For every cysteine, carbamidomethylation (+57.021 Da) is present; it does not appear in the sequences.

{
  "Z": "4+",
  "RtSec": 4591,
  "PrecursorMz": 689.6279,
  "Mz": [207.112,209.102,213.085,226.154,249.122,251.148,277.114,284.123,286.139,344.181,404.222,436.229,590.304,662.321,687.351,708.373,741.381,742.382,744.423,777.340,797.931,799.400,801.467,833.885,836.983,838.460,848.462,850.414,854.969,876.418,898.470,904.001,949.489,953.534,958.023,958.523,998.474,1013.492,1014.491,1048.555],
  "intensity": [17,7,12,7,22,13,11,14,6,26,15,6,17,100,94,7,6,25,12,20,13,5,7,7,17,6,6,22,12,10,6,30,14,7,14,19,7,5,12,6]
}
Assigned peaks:
404.222,y3 +TQR
590.304,y4 +W
687.351,y5 +P
344.181,y5++
850.414,y6 +Y
949.489,y7 +V
1048.555,y8 +V
744.423,y12++
958.023,y17++
742.382,b7
898.470,b9 +VG
741.381,b15++
797.931,b16++ +L
904.001,b18++ +LV
953.534,b19++ +V
286.139,int EVG
958.523,y17++ isotope
Candidates:
1) GKVNVDEVGGEALGRLLVVYPWTQR (confidence 99%)
Molecular formula: C124H199N35O36
Monoisotopic mass: 2754.4817 Da
Precursor error: +0.3 ppm
Explained intensity: 50%
Protein: Hemoglobin subunit beta (HBB, P68871)
Residues: 17-41

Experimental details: The sample under study is from Homo sapiens. Sample conditions: material: urine; method: MStern blot, Q Exactive, 75 min gradient, DDA. How were the ions fragmented? By HCD.